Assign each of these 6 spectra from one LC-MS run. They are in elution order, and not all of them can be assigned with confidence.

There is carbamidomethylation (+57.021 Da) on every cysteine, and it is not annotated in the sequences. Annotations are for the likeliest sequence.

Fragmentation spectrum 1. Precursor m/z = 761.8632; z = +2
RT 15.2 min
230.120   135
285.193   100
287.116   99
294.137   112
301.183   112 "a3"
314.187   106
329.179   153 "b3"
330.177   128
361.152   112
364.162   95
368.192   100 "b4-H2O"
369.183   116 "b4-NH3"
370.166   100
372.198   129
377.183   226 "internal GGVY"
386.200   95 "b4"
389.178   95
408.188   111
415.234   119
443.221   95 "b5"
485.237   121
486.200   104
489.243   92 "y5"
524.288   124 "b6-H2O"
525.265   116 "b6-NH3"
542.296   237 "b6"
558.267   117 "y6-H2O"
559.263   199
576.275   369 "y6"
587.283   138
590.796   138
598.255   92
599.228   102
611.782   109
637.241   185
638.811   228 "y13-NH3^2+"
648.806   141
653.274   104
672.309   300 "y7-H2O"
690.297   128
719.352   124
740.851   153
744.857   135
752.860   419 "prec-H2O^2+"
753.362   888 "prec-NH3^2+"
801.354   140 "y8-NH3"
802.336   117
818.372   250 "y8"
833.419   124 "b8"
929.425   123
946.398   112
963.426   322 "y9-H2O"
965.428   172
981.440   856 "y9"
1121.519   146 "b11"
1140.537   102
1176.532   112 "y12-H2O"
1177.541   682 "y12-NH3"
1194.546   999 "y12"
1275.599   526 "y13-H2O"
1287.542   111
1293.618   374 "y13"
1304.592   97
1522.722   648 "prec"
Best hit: TQVGGVYQNSSST[-18.0106]GR
How sure: toss-up, 40%
Alternative assignments: TQVGGVYQNSSS[-18.0106]TGR, long shot, 25%; TQVGGVYQNSS[-18.0106]STGR, long shot, 20%; something unlisted, long shot, 15%

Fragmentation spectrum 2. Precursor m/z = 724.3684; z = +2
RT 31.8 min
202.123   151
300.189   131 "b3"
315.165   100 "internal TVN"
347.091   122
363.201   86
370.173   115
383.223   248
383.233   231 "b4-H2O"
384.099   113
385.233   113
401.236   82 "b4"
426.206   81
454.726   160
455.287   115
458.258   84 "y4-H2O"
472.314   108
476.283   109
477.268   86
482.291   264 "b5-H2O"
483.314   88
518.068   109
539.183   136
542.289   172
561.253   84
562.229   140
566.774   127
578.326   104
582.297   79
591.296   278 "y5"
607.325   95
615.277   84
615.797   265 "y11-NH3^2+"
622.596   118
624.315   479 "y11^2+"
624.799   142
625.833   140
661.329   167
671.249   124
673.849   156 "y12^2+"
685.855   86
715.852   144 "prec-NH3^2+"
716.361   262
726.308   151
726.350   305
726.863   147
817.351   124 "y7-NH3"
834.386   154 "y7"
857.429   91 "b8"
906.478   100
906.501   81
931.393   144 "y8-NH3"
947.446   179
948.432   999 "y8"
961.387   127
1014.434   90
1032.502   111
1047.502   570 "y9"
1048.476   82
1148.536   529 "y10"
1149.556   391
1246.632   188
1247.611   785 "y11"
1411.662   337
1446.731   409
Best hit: TVVTVNQN[+0.9840]DDLTK
How sure: very likely, 90%
Alternative assignments: TVVTVNQ[+0.9840]NDDLTK, long shot, 5%

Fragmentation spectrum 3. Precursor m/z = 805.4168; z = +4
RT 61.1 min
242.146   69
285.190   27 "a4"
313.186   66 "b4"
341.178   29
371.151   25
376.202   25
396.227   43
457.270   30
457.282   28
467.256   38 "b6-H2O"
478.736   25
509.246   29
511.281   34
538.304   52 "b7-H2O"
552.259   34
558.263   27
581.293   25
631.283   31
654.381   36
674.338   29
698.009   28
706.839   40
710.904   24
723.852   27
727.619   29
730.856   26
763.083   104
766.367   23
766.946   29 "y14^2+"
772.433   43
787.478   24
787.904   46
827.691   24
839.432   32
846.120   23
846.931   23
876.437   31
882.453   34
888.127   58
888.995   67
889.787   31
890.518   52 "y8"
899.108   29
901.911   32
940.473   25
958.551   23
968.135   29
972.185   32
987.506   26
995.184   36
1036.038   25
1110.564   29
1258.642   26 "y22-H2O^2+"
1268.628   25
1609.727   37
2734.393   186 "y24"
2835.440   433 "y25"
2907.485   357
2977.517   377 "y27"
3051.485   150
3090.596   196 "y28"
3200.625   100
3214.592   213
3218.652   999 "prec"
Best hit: AGLAATAESYKQHNQ[+0.9840]DLINSSKDLTVLTTK
How sure: long shot, 30%
Alternative assignments: AGLAATAESYKQHN[+0.9840]QDLINSSKDLTVLTTK, long shot, 20%; AGLAATAESYKQHNQDLIN[+0.9840]SSKDLTVLTTK, long shot, 15%; AGLAATAESYKQ[+0.9840]HNQDLINSSKDLTVLTTK, long shot, 15%; something unlisted, long shot, 20%

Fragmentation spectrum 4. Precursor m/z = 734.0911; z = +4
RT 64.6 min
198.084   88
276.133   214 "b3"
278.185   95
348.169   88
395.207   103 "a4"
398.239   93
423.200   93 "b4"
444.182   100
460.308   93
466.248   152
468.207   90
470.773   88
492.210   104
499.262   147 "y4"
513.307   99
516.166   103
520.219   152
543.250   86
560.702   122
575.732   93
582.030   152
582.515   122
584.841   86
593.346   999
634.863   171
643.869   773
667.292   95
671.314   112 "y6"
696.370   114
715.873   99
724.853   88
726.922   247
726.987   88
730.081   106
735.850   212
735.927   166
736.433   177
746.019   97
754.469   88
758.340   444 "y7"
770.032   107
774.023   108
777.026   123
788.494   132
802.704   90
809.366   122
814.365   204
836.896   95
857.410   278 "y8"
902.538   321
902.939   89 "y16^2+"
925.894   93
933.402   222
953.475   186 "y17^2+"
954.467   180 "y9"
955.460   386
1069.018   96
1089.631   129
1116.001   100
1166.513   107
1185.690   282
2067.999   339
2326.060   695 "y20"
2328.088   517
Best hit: GAFFANPCYTQ[+0.9840]IHPTCIPVSGDHQSK
How sure: likely, 70%
Alternative assignments: GAFFANPCYTQIHPTCIPVSGDHQSK isolated at M+1, long shot, 10%; something unlisted, long shot, 20%

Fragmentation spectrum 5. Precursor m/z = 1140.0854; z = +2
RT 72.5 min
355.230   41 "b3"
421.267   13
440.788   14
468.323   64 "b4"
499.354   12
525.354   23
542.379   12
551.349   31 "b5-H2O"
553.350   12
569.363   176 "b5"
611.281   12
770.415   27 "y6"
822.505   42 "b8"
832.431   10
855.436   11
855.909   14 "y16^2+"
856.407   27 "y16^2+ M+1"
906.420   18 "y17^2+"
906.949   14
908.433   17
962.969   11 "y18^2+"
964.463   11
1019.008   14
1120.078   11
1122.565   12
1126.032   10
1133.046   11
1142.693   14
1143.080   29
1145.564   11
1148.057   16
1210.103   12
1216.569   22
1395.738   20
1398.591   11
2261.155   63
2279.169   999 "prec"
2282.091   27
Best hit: LLQLTPGVQNSGDAN[+0.9840]GYLYVR
How sure: likely, 70%
Alternative assignments: LLQLTPGVQ[+0.9840]NSGDANGYLYVR, long shot, 10%; LLQLTPGVQN[+0.9840]SGDANGYLYVR, long shot, 10%

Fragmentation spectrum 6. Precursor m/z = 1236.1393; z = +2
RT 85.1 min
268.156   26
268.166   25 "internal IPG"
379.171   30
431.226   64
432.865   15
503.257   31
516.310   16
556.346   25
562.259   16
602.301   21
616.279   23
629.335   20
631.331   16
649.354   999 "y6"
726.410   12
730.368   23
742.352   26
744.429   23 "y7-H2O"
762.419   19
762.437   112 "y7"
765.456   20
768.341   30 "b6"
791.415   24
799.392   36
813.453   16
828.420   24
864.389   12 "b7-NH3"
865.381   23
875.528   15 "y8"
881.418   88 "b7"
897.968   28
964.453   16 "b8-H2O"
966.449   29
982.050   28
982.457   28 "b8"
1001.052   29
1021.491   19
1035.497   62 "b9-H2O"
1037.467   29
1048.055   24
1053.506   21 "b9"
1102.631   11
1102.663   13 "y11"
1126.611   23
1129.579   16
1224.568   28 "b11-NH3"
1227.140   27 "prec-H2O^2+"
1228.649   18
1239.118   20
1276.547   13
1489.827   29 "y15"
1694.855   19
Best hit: NTYFNQITASTQGGLIIPGIYSL
How sure: very likely, 90%

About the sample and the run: The sample was prepared from Flavobacterium johnsoniae. Sample conditions: medium: CYE medium. Proteolysis was carried out with trypsin. Acquired on timsTOF Pro.